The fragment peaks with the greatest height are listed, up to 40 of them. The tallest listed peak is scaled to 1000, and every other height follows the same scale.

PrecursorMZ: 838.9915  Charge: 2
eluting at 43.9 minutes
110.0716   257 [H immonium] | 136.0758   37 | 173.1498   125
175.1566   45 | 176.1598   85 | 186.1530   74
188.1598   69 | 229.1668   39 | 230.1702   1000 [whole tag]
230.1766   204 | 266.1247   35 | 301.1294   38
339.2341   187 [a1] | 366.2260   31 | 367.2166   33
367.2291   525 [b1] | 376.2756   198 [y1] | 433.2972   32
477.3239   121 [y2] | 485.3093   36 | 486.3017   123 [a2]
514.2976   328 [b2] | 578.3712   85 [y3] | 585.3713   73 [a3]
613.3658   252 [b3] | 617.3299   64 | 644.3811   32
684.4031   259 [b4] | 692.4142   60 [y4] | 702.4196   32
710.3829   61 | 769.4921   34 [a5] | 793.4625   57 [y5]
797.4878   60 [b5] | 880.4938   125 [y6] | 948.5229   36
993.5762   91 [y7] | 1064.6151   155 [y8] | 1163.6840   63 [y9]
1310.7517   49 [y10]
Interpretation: [+229.1629]-HFVALSTNTTK[+229.1629]
Est. probability: 99%
Mods: a TMT 6/10/11-plex tag on the N-terminus and a TMT 6/10/11-plex tag on K11
Monoisotopic mass: 1675.9663 Da
Precursor mass error: +1.3 ppm
Cleavages seen: 10 of 10
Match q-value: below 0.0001
Protein: Glucose-6-phosphate isomerase (GPI, P06744)
Taxon: Homo sapiens
Stretches of unproven order: none

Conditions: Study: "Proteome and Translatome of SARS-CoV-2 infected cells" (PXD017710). Sample: Homo sapiens. The peptides come from proteins digested with trypsin. The spectra come from Q Exactive HF, and fragmentation was by HCD.